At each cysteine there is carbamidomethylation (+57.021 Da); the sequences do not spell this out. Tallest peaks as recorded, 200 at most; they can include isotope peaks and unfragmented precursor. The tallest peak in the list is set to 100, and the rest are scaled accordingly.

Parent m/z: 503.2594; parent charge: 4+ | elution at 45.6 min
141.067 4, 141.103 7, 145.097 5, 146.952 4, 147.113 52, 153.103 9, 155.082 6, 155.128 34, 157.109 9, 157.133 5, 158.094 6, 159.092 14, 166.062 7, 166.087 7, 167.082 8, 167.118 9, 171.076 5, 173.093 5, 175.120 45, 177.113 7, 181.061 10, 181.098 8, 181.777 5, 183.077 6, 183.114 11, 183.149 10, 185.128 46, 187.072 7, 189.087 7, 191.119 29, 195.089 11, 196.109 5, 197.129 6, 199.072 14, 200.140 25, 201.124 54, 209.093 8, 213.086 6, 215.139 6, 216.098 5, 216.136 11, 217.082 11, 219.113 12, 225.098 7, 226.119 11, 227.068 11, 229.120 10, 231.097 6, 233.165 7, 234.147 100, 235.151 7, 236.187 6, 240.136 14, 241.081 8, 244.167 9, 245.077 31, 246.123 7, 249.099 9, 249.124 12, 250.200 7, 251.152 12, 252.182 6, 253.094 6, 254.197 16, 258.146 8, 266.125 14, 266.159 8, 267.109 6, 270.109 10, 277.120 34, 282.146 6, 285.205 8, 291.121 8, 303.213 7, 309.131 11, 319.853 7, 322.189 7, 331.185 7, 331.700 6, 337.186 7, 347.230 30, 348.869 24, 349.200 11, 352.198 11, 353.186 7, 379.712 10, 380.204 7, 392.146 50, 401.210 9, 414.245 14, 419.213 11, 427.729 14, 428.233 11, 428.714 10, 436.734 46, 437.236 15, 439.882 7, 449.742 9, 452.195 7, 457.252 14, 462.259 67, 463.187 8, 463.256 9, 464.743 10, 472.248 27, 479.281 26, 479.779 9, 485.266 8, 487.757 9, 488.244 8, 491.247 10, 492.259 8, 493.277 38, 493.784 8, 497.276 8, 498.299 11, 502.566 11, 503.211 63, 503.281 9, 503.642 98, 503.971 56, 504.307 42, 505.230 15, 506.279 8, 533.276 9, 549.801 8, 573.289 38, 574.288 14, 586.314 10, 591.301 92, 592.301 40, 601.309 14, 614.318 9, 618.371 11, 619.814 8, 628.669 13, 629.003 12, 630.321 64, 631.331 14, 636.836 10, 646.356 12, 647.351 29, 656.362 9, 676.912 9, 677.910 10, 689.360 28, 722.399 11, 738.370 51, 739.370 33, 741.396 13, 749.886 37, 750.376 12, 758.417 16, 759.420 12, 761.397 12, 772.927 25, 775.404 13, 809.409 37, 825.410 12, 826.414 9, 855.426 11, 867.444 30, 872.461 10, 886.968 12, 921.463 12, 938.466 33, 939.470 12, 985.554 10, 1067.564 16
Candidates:
#1 RKETDKNISEAFEDLSK | firm
Modified residues: none
Bonds covered: 13 of 16
Source protein: Vacuolar protein-sorting-associated protein 36 (VPS36, Q86VN1)
Species: Homo sapiens
Neutral mass: 2009.008 Da
Residues whose order the peaks leave open: R1-K2, T4-D5, S9-E10
Identified fragments: y1 at 147.113, y2-H2O at 216.136, y2 at 234.147, y2 isotope at 235.151, b2 at 285.205, y3 at 347.230, b6(2+) at 379.712, FED internal at 392.146, b10(3+) at 401.210, b3 at 414.245, b7-H2O(2+) at 427.729, b7-H2O(2+) isotope at 428.233, b7(2+) at 436.734, b7(2+) isotope at 437.236, y4 at 462.259, AFED internal at 463.187, b8(2+) at 493.277, b4-H2O at 497.276, FEDL internal at 505.230, y5-H2O at 573.289, y5-H2O isotope at 574.288, y5 at 591.301, y5 isotope at 592.301, b10(2+) at 601.309, b5 at 630.321, b11(2+) at 636.836, y6 at 738.370, y6 isotope at 739.370, b6-NH3 at 741.396, b6 at 758.417, b6 isotope at 759.420, y7 at 809.409, b7-NH3 at 855.426, b7 at 872.461, b8 at 985.554

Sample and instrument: Biological source: Homo sapiens. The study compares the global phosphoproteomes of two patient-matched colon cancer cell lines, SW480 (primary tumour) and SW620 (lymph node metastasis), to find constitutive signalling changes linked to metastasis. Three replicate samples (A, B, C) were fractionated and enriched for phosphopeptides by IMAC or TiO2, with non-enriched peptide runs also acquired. The sample: material: cultured colon cancer cells; method: Q Exactive LC-MS/MS. Protease for the digest: trypsin. Fragmented using HCD.